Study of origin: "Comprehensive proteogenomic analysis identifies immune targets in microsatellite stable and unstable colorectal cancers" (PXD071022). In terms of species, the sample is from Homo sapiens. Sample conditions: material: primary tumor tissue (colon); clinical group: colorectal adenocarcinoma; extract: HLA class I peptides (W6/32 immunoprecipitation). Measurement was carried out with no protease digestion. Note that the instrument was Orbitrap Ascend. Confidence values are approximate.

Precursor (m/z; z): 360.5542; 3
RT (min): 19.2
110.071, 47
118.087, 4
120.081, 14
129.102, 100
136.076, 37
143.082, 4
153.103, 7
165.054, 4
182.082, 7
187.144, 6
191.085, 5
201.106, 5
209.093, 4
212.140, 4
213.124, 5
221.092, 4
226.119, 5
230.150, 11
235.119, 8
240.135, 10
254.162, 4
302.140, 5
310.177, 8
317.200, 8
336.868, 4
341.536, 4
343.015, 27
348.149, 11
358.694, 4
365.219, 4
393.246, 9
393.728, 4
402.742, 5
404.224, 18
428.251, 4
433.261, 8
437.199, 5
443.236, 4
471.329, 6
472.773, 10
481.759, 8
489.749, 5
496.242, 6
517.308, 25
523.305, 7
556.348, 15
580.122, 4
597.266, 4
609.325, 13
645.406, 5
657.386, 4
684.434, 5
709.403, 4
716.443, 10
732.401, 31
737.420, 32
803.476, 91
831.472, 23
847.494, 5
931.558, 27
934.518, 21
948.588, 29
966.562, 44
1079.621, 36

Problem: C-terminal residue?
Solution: That is tyrosine (Y).

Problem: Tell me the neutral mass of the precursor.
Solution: 1078.641 Da [(m/z − 1.00728) × 3].

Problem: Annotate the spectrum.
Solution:
| m/z | ion |
|---|---|
| 182.082 | y1 |
| 310.177 | y2 |
| 496.242 | y4 |
| 609.325 | y5 |
| 737.420 | y6 |
| 433.261 | y7 2+ |
| 966.562 | y8 |
| 471.329 | b4 |
| 187.144 | a2 |
| 136.076 | imm. Y |

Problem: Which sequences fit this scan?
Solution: ITKKLGEKY (99%)